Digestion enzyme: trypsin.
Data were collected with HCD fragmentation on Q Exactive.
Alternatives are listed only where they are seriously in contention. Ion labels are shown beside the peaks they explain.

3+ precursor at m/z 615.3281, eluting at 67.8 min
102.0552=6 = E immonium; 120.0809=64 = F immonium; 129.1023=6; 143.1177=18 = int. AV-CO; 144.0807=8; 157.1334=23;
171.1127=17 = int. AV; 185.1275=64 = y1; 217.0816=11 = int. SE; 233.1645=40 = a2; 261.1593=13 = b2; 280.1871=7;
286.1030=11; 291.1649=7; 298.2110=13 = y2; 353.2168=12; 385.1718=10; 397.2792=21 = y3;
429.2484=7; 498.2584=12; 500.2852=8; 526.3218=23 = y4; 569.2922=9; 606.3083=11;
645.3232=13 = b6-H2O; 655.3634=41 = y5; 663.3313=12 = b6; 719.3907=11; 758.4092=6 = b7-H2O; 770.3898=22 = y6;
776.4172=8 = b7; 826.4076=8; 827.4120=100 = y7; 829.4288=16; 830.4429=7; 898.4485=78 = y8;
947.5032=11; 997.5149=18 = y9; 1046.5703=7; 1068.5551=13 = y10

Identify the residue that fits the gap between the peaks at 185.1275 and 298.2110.
The peaks are 113.0835 apart, matching leucine or isoleucine (L/I) with residue mass 113.0841.

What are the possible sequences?
FLSESVLAVAGDEEVIR[Label:13C(6)15N(4)]
Confidence: 99%
Other candidates: none in contention

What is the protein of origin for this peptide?
p21-activated protein kinase-interacting protein 1 (PAK1IP1, Q9NWT1), residues 212 to 228.

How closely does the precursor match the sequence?
Using the theoretical m/z of 615.3274, one obtains an error of +1.2 ppm.

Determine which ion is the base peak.
Peak m/z 827.4120 -> y7: the last 7 residues (GDEEVIR), charge 1+.

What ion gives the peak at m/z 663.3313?
Ion: b6. m/z: 663.3313. Corresponds to the first 6 residues (FLSESV), charge 1+.